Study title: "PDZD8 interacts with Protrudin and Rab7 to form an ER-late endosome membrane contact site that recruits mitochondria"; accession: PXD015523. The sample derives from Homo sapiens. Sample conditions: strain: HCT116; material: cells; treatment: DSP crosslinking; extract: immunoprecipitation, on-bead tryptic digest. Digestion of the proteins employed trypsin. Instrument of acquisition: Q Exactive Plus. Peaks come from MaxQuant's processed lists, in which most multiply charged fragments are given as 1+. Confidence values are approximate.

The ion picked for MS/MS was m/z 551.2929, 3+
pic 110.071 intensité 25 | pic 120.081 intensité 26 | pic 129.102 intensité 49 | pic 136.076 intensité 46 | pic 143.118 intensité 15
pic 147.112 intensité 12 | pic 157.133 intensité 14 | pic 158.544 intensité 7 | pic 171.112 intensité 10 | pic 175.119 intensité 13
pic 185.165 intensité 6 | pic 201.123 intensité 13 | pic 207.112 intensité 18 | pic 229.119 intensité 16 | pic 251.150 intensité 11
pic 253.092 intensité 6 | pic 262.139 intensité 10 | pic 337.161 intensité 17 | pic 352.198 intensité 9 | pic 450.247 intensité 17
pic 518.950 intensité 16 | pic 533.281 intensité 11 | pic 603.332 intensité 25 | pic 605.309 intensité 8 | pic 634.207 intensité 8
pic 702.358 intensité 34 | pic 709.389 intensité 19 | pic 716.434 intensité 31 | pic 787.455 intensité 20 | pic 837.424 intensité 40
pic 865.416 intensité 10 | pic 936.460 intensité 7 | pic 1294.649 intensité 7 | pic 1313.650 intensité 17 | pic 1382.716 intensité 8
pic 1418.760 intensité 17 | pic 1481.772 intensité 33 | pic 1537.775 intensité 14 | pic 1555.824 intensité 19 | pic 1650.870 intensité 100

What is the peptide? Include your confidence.
AYVRDPYALDLIDK (99%)

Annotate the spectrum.
147.112,y1
262.139,y2
603.332,y5
787.455,y7
709.389,y12++
605.309,b5
702.358,b6
865.416,b7
936.460,b8
129.102,y1-H2O
207.112,a2
837.424,a7
136.076,imm. Y

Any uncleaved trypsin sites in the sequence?
1, located after R4.